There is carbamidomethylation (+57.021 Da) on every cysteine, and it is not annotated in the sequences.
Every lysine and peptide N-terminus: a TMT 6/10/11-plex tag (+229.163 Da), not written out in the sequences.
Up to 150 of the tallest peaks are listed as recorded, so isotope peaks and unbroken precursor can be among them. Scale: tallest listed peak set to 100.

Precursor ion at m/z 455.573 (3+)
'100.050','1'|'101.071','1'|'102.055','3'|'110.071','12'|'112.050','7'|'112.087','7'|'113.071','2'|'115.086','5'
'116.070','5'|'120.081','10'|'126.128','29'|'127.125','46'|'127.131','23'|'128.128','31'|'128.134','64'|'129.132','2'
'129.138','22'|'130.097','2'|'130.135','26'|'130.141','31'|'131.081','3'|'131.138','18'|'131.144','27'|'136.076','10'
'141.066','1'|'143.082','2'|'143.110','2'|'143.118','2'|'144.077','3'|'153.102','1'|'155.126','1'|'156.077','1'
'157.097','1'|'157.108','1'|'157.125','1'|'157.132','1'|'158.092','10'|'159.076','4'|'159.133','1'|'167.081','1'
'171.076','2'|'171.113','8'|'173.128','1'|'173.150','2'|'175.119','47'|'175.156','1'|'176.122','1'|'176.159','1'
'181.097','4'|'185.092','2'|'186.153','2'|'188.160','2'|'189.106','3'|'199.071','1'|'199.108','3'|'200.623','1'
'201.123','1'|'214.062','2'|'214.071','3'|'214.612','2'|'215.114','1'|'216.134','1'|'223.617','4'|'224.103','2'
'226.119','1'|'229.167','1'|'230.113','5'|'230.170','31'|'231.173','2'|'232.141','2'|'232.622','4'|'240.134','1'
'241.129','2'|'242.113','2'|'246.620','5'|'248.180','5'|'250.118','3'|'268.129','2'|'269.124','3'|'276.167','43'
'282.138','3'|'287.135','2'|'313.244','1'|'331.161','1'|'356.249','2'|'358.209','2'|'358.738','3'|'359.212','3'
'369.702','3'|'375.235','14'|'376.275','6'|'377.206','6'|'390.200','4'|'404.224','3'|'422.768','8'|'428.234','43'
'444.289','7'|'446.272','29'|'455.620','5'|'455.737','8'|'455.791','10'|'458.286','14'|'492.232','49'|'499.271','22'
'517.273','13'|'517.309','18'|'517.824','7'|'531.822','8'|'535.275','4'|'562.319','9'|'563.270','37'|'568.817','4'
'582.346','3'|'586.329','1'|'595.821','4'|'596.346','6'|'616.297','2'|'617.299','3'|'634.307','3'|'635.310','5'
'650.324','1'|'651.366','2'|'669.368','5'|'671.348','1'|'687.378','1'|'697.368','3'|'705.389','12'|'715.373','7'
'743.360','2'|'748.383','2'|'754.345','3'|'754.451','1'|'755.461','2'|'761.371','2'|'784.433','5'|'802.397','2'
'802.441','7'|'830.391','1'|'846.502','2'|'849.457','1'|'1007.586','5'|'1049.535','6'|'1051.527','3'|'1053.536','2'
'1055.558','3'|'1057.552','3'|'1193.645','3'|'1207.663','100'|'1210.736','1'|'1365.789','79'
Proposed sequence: M(ox)DAPTSAAVTR (secure)
Mods: oxidation on M1
Molecular formula: C53[13C]4H98N15[15N]O20S
Calculated monoisotopic mass: 1363.6969 Da
Matched intensity: 57%
Backbone bonds with an ion: 10 of 10
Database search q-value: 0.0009
Residues the ladder does not order: none
Identified fragments: 112.09 = immonium R-NH3, 126.13 = reporter, 127.13 = reporter, 127.13 = reporter, 128.13 = reporter, 128.13 = reporter, 129.13 = reporter, 129.14 = reporter, 130.14 = reporter, 130.14 = reporter, 131.14 = reporter, 131.14 = reporter, 157.11 = y1-H2O, 158.09 = y1-NH3, 175.12 = y1, 176.12 = y1 13C, 230.11 = internal-SAA, 230.17 = tag ion, 231.17 = tag ion 13C, 276.17 = y2, 331.16 = internal-TSAA, 358.21 = y3-NH3, 375.24 = y3, 377.21 = b1, 428.23 = y9-H2O++, 446.27 = y4, 492.23 = b2, 499.27 = b3-CH4SO, 517.31 = y5, 535.28 = a3, 563.27 = b3, 586.33 = y6-H2O, 687.38 = y7-H2O, 697.37 = b5-CH4SO, 705.39 = y7, 743.36 = b5-H2O, 761.37 = b5, 784.43 = y8-H2O, 802.44 = y8, 830.39 = b6-H2O

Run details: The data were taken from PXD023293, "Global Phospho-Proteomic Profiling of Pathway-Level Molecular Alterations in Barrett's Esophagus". This one is from Homo sapiens. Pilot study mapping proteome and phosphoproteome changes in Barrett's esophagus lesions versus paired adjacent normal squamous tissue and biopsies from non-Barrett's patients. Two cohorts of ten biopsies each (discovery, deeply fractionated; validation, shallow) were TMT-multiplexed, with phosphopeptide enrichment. Experimental condition: material: esophageal biopsy; multiplexed: Barrett's esophagus, paired adjacent normal and non-Barrett's control biopsies. The protein sample was treated with trypsin for digestion. Measured on Q Exactive HF-X. Charge deconvolution was applied to those fragments whose charge was readable.